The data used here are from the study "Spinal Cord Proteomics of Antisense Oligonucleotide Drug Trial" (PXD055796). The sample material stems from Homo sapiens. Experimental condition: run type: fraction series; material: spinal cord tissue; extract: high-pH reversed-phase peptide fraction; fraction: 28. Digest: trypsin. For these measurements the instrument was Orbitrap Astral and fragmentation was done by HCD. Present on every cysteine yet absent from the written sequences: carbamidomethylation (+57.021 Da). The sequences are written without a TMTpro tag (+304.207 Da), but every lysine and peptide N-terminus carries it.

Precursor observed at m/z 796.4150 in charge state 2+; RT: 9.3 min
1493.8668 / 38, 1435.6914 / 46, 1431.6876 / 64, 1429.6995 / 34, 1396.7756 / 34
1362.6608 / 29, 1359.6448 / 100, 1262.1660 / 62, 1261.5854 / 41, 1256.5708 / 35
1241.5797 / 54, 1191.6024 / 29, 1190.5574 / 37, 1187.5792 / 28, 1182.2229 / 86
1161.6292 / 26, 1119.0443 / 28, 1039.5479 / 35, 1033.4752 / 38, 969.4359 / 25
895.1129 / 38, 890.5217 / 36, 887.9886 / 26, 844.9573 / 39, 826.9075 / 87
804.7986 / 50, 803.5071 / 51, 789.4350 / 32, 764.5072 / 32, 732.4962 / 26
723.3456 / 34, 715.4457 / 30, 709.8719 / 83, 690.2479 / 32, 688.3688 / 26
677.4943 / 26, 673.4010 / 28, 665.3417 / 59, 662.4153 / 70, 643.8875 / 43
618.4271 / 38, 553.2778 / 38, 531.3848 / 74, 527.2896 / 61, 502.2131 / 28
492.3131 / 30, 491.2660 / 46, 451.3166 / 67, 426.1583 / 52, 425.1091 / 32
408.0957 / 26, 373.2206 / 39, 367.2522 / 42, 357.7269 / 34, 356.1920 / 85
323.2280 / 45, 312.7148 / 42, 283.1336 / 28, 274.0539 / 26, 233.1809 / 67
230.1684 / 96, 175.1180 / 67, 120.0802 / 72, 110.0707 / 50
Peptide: PIFYCSFPTR [tentative, 55%]
Precursor neutral mass: 1590.815 Da
Ion assignments:
| m/z | ion |
|---|---|
| 175.12 | y1 |
| 373.22 | y3 |
| 1190.56 | y9 |
| 662.42 | b3 |
| 356.19 | y3-NH3 |
| 120.08 | F immonium |